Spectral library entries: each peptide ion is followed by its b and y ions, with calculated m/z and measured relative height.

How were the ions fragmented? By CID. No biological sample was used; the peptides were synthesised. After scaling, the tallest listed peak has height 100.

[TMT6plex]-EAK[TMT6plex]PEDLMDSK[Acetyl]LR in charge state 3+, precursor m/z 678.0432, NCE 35
359.213 [7] (b1),
394.258 [16] (b3²⁺),
430.250 [4] (b2),
442.784 [1] (b4²⁺),
458.309 [2] (y3),
507.305 [21] (b5²⁺),
545.341 [59] (y4),
564.819 [92] (b6²⁺),
621.361 [12] (b7²⁺),
623.311 [2] (y10²⁺),
660.367 [6] (y5),
686.881 [4] (b8²⁺),
744.394 [100] (b9²⁺),
787.508 [15] (b3),
791.408 [7] (y6),
801.940 [6] (y11²⁺),
837.458 [17] (y12²⁺),
872.963 [17] (b11²⁺),
904.492 [46] (y7),
929.505 [12] (b12²⁺),
1013.603 [4] (b5),
1019.519 [9] (y8),
1245.614 [14] (y10)

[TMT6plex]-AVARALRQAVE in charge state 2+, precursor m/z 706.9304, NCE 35
301.207 [8] (b1),
400.276 [7] (b2),
406.271 [2] (b6²⁺),
446.225 [2] (y4),
471.313 [5] (b3),
471.778 [3] (y8²⁺),
484.322 [25] (b7²⁺),
507.296 [2] (y9²⁺),
548.351 [17] (b8²⁺),
556.830 [5] (y10²⁺),
583.870 [58] (b9²⁺),
602.326 [7] (y5),
627.414 [12] (b4),
633.404 [100] (b10²⁺),
715.410 [3] (y6),
786.447 [12] (y7),
811.535 [5] (b6),
942.548 [2] (y8),
967.636 [3] (b7),
1013.585 [2] (y9),
1095.695 [3] (b8),
1112.653 [2] (y10),
1166.732 [2] (b9)

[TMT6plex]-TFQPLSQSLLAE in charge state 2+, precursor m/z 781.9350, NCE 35
332.182 [18] (y3),
478.286 [9] (b2),
532.298 [14] (y5),
606.345 [100] (b3),
660.356 [14] (y6),
703.398 [5] (b4),
747.388 [27] (y7),
816.482 [45] (b5),
903.514 [18] (b6),
957.525 [41] (y9),
1031.572 [27] (b7),
1085.584 [9] (y10),
1118.604 [9] (b8),
1231.688 [50] (b9),
1232.652 [18] (y11),
1344.772 [14] (b10)

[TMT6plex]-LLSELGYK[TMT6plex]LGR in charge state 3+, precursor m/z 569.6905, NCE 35
175.119 [2] (y1),
232.140 [1] (y2),
343.254 [10] (b1),
345.224 [3] (y3),
351.745 [1] (y4²⁺),
433.276 [3] (y5²⁺),
456.338 [10] (b2),
461.787 [6] (y6²⁺),
518.329 [100] (y7²⁺),
543.370 [5] (b3),
582.851 [2] (y8²⁺),
626.367 [11] (y9²⁺),
672.413 [36] (b4),
681.924 [33] (b8²⁺),
682.909 [29] (y10²⁺),
738.466 [16] (b9²⁺),
766.976 [32] (b10²⁺),
785.497 [4] (b5),
842.518 [6] (b6),
922.567 [3] (y6)

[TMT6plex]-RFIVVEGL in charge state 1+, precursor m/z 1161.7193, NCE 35
386.271 [6] (b1),
516.303 [9] (y5),
533.340 [2] (b2),
629.387 [23] (y6),
646.424 [5] (b3),
745.492 [10] (b4),
844.561 [12] (b5),
973.603 [100] (b6),
1030.625 [49] (b7)

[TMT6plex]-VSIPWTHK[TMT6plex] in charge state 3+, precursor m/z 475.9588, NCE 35
257.171 [80] (y2²⁺),
307.695 [51] (y3²⁺),
329.239 [9] (b1),
376.276 [82] (y1),
400.734 [2] (y4²⁺),
416.271 [9] (b2),
449.261 [40] (y5²⁺),
505.803 [2] (y6²⁺),
513.335 [93] (y2),
525.800 [18] (b7²⁺),
529.355 [100] (b3),
549.319 [2] (y7²⁺),
614.382 [44] (y3),
626.407 [6] (b4),
800.462 [6] (y4),
812.487 [33] (b5),
897.514 [2] (y5),
913.534 [25] (b6)

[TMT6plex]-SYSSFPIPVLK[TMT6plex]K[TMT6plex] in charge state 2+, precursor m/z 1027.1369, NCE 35
317.202 [3] (b1),
376.276 [7] (y1),
480.266 [7] (b2),
567.298 [11] (b3),
626.941 [14] (y7²⁺),
654.330 [31] (b4),
700.476 [4] (y8²⁺),
733.534 [18] (y2),
743.992 [3] (y9²⁺),
787.508 [4] (y10²⁺),
801.398 [54] (b5),
839.503 [18] (b11²⁺),
846.618 [20] (y3),
869.039 [4] (y11²⁺),
898.451 [10] (b6),
945.686 [2] (y4),
1011.535 [37] (b7),
1042.739 [85] (y5),
1155.823 [5] (y6),
1207.656 [10] (b9),
1252.876 [100] (y7),
1320.740 [7] (b10),
1399.944 [14] (y8),
1486.976 [10] (y9),
1574.008 [10] (y10),
1677.998 [7] (b11),
1737.072 [5] (y11)

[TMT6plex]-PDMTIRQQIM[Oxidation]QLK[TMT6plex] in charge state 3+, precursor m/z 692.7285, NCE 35
376.276 [50] (y1),
442.250 [75] (b2),
617.418 [25] (y3),
645.382 [25] (y8²⁺),
656.866 [75] (b9²⁺),
674.338 [75] (b4),
787.422 [50] (b5),
817.968 [100] (y11²⁺)

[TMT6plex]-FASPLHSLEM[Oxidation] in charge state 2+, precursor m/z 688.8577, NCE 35
295.096 [2] (y2),
377.239 [1] (b1),
408.180 [2] (y3),
421.707 [1] (y7²⁺),
441.755 [9] (b6²⁺),
448.276 [2] (b2),
485.271 [24] (b7²⁺),
495.212 [6] (y4),
500.742 [7] (y9²⁺),
535.308 [7] (b3),
541.813 [9] (b8²⁺),
606.335 [100] (b9²⁺),
632.361 [8] (b4),
745.445 [20] (b5),
842.408 [3] (y7),
882.503 [18] (b6),
969.536 [7] (b7),
1000.477 [1] (y9),
1082.620 [6] (b8),
1211.662 [2] (b9)

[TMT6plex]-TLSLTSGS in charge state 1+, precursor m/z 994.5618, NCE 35
331.218 [12] (b1),
444.302 [27] (b2),
531.334 [52] (b3),
551.267 [3] (y6),
644.418 [70] (b4),
664.351 [5] (y7),
745.466 [100] (b5),
832.498 [65] (b6),
889.519 [53] (b7)

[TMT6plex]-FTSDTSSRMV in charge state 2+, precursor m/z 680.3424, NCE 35
249.127 [5] (y2),
290.150 [7] (y5²⁺),
377.239 [33] (b1),
405.228 [5] (y3),
441.703 [7] (y8²⁺),
478.286 [26] (b2),
492.260 [12] (y4),
556.283 [100] (b8²⁺),
565.318 [74] (b3),
579.292 [29] (y5),
621.803 [40] (b9²⁺),
781.393 [29] (b5),
795.367 [14] (y7),
868.425 [21] (b6),
882.399 [24] (y8),
955.457 [12] (b7),
983.446 [50] (y9),
1111.558 [7] (b8)